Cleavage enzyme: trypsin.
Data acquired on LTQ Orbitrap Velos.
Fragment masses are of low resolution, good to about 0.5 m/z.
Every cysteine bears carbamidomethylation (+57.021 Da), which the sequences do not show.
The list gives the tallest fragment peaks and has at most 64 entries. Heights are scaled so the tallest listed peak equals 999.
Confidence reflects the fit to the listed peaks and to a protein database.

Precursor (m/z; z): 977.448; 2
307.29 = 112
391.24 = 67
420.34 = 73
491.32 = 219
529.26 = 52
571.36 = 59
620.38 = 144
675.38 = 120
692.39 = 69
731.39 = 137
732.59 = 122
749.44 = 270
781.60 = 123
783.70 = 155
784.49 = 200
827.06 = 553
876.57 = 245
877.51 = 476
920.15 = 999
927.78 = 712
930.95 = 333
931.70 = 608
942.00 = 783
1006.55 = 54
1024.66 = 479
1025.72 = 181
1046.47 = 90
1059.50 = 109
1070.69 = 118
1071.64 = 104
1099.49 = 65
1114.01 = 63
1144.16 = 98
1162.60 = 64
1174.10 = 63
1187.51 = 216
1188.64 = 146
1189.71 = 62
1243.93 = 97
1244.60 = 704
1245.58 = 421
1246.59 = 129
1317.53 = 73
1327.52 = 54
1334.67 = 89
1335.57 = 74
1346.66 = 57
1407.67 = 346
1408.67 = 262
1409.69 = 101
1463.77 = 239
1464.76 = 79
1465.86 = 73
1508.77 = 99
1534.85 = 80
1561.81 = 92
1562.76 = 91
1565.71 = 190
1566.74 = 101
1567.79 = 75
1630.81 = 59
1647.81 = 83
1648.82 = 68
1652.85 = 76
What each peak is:
y2+: 307.29
y3+: 420.34
y4+: 491.32
y5+: 620.38
y6+: 749.44
y7+: 877.51
y8+: 1024.66
y10+: 1244.60
y11+: 1407.67
y12+: 1508.77
y13+: 1565.71
y13++: 783.70
y14+: 1652.85
y14++: 827.06
y15++: 876.57
y16++: 920.15
b12+: 1334.67
b13+: 1463.77
b14+: 1534.85
b15+: 1647.81
y6-H2O+: 731.39
y8-H2O+: 1006.55
b6-H2O+: 529.26
b7-H2O+: 692.39
b10-H2O+: 1059.50
b12-NH3+: 1317.53
b15-NH3+: 1630.81
y9+ or b11-H2O+: 1187.51
y8+ isotope: 1025.72
y10+ isotope: 1245.58
b12+ isotope: 1335.57
y11+ isotope: 1408.67
b13+ isotope: 1464.76
y13+ isotope: 1566.74
b15+ isotope: 1648.82
Call: N(deam)SVSGTYGYFKEEALCK, 0.98
PTMs: deamidation on N1 | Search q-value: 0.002 | Observed mass: 1952.881 Da | Residues the ladder does not order: G8-Y9, C16-K17